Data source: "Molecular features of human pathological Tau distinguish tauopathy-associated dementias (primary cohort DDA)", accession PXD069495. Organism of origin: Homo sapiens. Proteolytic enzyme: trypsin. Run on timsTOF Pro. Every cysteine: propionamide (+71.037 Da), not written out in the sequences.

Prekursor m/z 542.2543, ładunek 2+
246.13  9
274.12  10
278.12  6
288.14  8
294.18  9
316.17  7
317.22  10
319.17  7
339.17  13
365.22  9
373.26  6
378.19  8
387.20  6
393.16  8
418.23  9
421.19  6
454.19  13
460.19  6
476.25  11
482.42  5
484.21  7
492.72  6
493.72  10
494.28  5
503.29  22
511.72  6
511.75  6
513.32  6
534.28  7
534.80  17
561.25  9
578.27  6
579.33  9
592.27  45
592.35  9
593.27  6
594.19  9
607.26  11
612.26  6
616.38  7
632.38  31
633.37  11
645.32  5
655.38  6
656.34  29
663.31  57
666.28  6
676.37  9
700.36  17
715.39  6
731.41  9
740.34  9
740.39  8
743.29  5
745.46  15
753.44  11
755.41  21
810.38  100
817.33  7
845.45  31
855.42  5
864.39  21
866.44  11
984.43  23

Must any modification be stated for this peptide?
None to report.

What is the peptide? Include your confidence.
VCFACVDGK
Reliability: 0.99

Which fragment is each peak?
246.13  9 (a2)
274.12  10 (b2)
278.12  6 (?)
288.14  8 (?)
294.18  9 (?)
316.17  7 (?)
317.22  10 (?)
319.17  7 (y3)
339.17  13 (?)
365.22  9 (?)
373.26  6 (?)
378.19  8 (?)
387.20  6 (?)
393.16  8 (CFA internal)
418.23  9 (y4)
421.19  6 (b3)
454.19  13 (?)
460.19  6 (ACVD internal)
476.25  11 (?)
482.42  5 (?)
484.21  7 (y8-NH3++)
492.72  6 (y8++)
493.72  10 (?)
494.28  5 (?)
503.29  22 (?)
511.72  6 (?)
511.75  6 (?)
513.32  6 (?)
534.28  7 (?)
534.80  17 (?)
561.25  9 (?)
578.27  6 (?)
579.33  9 (?)
592.27  45 (y5)
592.35  9 (?)
593.27  6 (?)
594.19  9 (?)
607.26  11 (?)
612.26  6 (?)
616.38  7 (?)
632.38  31 (?)
633.37  11 (?)
645.32  5 (?)
655.38  6 (?)
656.34  29 (?)
663.31  57 (y6)
666.28  6 (b5)
676.37  9 (?)
700.36  17 (?)
715.39  6 (?)
731.41  9 (?)
740.34  9 (?)
740.39  8 (?)
743.29  5 (?)
745.46  15 (?)
753.44  11 (?)
755.41  21 (?)
810.38  100 (y7)
817.33  7 (?)
845.45  31 (?)
855.42  5 (?)
864.39  21 (?)
866.44  11 (?)
984.43  23 (y8)